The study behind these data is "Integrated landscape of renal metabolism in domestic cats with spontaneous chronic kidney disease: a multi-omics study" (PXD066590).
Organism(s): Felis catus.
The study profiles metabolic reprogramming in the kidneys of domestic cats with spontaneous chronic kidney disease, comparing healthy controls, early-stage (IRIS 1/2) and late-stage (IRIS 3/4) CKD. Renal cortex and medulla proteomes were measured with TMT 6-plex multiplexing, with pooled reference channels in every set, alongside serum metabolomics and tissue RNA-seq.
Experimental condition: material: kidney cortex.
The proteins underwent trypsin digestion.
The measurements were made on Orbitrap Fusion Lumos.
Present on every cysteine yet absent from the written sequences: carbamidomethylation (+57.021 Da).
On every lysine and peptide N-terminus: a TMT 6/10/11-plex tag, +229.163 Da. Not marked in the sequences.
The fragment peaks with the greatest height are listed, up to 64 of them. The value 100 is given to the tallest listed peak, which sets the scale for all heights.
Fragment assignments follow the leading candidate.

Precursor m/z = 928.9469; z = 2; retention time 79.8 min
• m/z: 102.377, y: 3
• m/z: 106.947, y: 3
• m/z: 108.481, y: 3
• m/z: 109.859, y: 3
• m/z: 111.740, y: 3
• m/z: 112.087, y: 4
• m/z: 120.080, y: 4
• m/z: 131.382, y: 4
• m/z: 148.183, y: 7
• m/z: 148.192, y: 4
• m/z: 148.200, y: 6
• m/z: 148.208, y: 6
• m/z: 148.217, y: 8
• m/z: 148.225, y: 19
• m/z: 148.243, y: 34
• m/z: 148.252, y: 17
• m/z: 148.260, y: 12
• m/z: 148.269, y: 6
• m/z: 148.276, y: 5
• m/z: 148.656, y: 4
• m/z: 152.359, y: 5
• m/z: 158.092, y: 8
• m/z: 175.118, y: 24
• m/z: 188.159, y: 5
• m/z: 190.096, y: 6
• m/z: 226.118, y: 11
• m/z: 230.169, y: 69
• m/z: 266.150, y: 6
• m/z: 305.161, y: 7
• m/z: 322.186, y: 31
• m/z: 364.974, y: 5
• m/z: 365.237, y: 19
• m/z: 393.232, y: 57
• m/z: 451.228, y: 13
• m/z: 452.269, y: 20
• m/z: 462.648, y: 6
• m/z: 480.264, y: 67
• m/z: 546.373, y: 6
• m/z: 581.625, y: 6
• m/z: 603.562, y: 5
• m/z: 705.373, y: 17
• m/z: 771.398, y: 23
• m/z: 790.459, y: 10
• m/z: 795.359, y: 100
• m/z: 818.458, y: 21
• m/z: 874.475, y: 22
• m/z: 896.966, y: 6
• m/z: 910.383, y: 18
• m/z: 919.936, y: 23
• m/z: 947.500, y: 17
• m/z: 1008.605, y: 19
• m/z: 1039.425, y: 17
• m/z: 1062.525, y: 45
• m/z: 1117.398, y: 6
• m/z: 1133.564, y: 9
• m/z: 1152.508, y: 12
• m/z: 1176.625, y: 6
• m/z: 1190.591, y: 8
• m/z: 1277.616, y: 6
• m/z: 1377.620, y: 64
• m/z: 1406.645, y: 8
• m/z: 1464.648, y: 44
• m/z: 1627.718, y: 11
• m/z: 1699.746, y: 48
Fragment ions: 112.087 [Imm-R-NH3], 120.080 [Imm-F], 158.092 [y(1)-NH3], 175.118 [y(1)], 226.118 [int. PQ], 230.169 [intact tag], 305.161 [y(2)-NH3], 322.186 [y(2)], 365.237 [a(1)], 393.232 [b(1)], 451.228 [y(3)], 452.269 [a(2)], 480.264 [b(2)], 705.373 [b(4)], 790.459 [a(5)], 795.359 [y(7)], 818.458 [b(5)], 910.383 [y(8)], 919.936 [prec-H2O^2+], 947.500 [b(6)], 1039.425 [y(9)], 1062.525 [b(7)], 1133.564 [b(8)], 1152.508 [y(10)], 1190.591 [b(9)], 1277.616 [b(10)], 1377.620 [y(12)], 1406.645 [b(11)], 1464.648 [y(13)]
Suggested sequence: YSPQLEDAGSEEFR - very strong
Modified residues: only the fixed ones; Molecular formula: C78[13C]4H122N19[15N]O29; Calculated monoisotopic mass: 1855.8791 Da; Precursor error: +0.1 ppm; Intensity explained: 69%; Cleavages seen: 12 of 13; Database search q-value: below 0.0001; Source protein: Heparan sulfate proteoglycan 2 (HSPG2, A0ABI8AJX6); Position in protein: 96-109; Measured neutral mass: 1855.879 Da